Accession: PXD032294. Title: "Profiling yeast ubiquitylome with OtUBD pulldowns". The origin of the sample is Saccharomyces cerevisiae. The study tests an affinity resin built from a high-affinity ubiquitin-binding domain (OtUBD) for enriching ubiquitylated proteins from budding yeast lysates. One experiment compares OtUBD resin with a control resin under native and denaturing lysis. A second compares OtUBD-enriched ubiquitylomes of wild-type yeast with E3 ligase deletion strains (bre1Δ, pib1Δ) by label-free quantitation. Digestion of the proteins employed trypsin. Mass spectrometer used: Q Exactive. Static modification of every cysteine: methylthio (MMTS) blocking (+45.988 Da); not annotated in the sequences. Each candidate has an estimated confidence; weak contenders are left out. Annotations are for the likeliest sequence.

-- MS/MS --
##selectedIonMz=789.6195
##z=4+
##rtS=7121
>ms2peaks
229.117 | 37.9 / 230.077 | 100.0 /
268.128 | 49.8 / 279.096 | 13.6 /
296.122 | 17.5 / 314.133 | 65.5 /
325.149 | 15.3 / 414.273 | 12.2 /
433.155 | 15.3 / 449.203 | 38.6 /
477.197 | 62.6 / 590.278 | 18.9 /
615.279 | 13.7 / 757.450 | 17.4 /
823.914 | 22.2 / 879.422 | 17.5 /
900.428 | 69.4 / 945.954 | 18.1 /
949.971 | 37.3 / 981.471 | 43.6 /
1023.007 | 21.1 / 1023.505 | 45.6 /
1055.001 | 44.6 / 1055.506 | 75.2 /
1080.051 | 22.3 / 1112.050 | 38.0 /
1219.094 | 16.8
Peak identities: b2 = 229.117, GGD internal = 230.077, b3-H2O = 268.128, DPT-H2O internal = 296.122, DPT internal = 314.133, b4-H2O = 325.149, PTDY internal = 477.197, PTDYL internal = 590.278, y13 2+ = 823.914, y15 2+ = 945.954, y16 2+ = 981.471, y17-CH4SO 2+ = 1023.007, y17-CH4SO 2+ 13C = 1023.505, y17 2+ = 1055.001, y17 2+ 13C = 1055.506
Sequence: EVGGDPTDYLFAEDKENALM[+15.9949]EQNRLER (confidence 0.60)